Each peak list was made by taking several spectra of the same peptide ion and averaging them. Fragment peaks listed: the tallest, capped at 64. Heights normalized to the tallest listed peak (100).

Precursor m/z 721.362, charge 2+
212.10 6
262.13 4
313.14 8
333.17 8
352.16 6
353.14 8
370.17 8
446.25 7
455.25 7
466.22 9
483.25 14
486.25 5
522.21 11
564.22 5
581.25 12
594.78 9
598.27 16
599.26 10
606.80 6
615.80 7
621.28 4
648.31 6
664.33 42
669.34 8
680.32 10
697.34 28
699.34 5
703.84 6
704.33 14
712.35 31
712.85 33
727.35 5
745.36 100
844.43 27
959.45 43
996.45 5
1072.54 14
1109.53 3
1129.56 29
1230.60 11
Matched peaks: 745.36 (y7) | 959.45 (y9) | 664.33 (y13²⁺) | 712.85 (parent-H2O²⁺ iso1) | 712.35 (parent-H2O²⁺) | 1129.56 (y11) | 697.34 (b7) | 844.43 (y8) | 598.27 (b6) | 1072.54 (y10) | 483.25 (b5) | 581.25 (b6-NH3) | 1230.60 (y12) | 599.26 (PSDIAD internal) | 680.32 (b7-NH3) | 466.22 (b5-NH3) | 333.17 (y3) | 353.14 (b4-NH3) | 370.17 (b4) | 669.34 (a7) | 313.14 (b3) | 446.25 (y4) | 615.80 (y12²⁺) | 455.25 (a5) | 352.16 (b4-H2O) | 606.80 (y12-H2O²⁺) | 648.31 (y6) | 212.10 (b2) | 727.35 (y7-H2O) | 996.45 (b10) | 262.13 (y2) | 1109.53 (b11)
Matches:
1. NPTGLDVPSDIADK: very high
Modifications: none | Monoisotopic mass: 1440.7096 Da | Backbone bonds with an ion: 11 of 13 | Residues whose order the peaks leave open: S9-D10, D13-K14

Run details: The analysed material came from Zea mays. Note that fragmentation was by CID.